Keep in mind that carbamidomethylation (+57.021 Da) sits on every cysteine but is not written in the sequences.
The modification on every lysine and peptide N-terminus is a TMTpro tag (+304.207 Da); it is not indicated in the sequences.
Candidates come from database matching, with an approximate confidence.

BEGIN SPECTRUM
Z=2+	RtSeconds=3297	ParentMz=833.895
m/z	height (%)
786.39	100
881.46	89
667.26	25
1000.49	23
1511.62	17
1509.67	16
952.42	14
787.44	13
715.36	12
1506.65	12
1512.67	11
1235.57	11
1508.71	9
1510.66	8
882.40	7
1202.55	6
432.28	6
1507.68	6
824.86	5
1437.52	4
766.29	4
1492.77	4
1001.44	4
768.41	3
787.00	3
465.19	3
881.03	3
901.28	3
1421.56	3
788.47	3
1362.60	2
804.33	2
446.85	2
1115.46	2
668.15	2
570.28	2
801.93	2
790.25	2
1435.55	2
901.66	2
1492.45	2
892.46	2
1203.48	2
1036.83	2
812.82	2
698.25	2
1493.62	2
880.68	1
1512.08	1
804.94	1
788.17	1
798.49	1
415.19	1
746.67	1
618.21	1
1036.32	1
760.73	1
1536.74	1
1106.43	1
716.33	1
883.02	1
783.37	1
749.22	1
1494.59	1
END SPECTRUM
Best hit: CSDVDAPGEWAR
Reliability: 99%
Next best: none found
Modified residues: only the fixed ones
Theoretical neutral mass: 1665.7742 Da
Share of listed intensity explained: 69%
Bond coverage: 9 of 11
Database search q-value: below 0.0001
Species: Streptomyces formicae
Measured neutral mass: 1665.775 Da
Marked peaks: {"y7": 786.39, "b5": 881.46, "b3": 667.26, "y9": 1000.49, "b6": 952.42, "y6": 715.36, "b9": 1235.57, "b5 isotope": 882.40, "y11": 1202.55, "y3": 432.28, "prec-18^2": 824.86, "b4": 766.29, "b11": 1492.77, "y9 isotope": 1001.44, "y7-18": 768.41, "b1": 465.19, "y8": 901.28, "b10": 1421.56, "y10": 1115.46, "b3 isotope": 668.15, "y11 isotope": 1203.48, "b11 isotope": 1493.62, "y6 isotope": 716.33}

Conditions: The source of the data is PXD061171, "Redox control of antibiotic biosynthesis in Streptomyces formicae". The sample comes from Streptomyces formicae. Sample conditions: material: whole-cell biomass; medium: SFM agar; time: 5 days growth. The proteins had been digested by trypsin. Setup: Orbitrap Eclipse, CID. Expect fragment mass errors of up to 0.5 m/z.